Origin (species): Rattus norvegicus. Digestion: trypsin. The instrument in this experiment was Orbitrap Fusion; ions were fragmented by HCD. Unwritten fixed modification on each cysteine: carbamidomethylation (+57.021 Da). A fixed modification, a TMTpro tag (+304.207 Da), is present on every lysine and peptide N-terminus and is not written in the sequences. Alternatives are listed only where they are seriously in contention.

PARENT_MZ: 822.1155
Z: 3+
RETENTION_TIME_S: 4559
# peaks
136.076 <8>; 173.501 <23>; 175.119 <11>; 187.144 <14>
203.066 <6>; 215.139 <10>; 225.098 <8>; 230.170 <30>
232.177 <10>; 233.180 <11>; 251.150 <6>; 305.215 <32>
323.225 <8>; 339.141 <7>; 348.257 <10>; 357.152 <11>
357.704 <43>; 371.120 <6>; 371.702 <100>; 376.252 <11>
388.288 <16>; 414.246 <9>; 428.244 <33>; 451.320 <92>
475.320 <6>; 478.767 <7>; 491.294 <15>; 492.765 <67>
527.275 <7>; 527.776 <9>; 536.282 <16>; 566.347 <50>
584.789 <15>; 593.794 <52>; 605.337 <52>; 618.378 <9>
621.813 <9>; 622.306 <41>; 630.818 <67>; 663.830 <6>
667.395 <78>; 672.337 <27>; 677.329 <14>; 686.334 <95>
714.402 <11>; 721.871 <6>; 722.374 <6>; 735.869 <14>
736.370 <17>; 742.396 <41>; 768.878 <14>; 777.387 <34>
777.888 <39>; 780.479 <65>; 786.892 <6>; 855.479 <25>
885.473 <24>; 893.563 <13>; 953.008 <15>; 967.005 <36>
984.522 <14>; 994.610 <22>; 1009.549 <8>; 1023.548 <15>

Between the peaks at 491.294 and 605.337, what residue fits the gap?
The difference is 114.043, which corresponds to asparagine (N), residue mass 114.043.

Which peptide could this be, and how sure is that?
* WNHLESDGQVTILTDK, near certain, 99%

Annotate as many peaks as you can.
187.144: int(TI-CO)
203.066: int(SD)
215.139: int(TI)
251.150: int(HL)
305.215: tag ion
371.702: b3++
428.244: b4++
451.320: y1
491.294: b1
492.765: b5++
527.275: b6-H2O++
527.776: b6-H2O++ isotope
536.282: b6++
566.347: y2
584.789: b7-H2O++
593.794: b7++
605.337: b2
622.306: b8++
667.395: y3
677.329: b9-H2O++
686.334: b9++
714.402: a3
735.869: b10++
736.370: b10++ isotope
742.396: b3
777.387: b11-H2O++
777.888: b11-H2O++ isotope
780.479: y4
855.479: b4
893.563: y5
984.522: b5
994.610: y6

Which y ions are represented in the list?
y1, y2, y3, y4, y5 and y6.

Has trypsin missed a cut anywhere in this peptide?
The peptide contains none.

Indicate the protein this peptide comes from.
Alpha-catulin (Ctnnal1, D4A739), residues 122 to 137.

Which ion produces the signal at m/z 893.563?
The annotation at m/z 893.563 is y5, which stands for the last 5 residues (ILTDK), charge 1+.